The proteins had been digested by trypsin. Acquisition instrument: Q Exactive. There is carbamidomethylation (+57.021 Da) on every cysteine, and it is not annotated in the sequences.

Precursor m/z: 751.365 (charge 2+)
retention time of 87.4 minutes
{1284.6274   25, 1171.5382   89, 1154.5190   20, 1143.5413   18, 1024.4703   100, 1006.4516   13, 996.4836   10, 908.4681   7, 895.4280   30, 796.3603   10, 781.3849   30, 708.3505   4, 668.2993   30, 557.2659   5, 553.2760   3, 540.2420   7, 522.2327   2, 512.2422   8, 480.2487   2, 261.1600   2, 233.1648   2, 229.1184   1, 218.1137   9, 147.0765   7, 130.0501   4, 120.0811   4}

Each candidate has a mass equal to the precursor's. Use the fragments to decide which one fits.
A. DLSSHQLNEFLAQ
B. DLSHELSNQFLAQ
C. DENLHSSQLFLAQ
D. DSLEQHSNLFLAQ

A
b and y ion matches: 10 for A, 6 for B, 5 for C and 5 for D.

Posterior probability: 99%
Labelled peaks:
- y(1), 147.0765
- y(2), 218.1137
- b(2), 229.1184
- b(5), 540.2420
- b(6), 668.2993
- b(7), 781.3849
- b(8), 895.4280
- b(9), 1024.4703
- b(10), 1171.5382
- b(11), 1284.6274
- y(1)-NH3, 130.0501
- b(5)-H2O, 522.2327
- b(9)-H2O, 1006.4516
- b(10)-NH3, 1154.5190
- a(10), 1143.5413
- internal-FL-CO, 233.1648
- internal-FL, 261.1600
- immonium F, 120.0811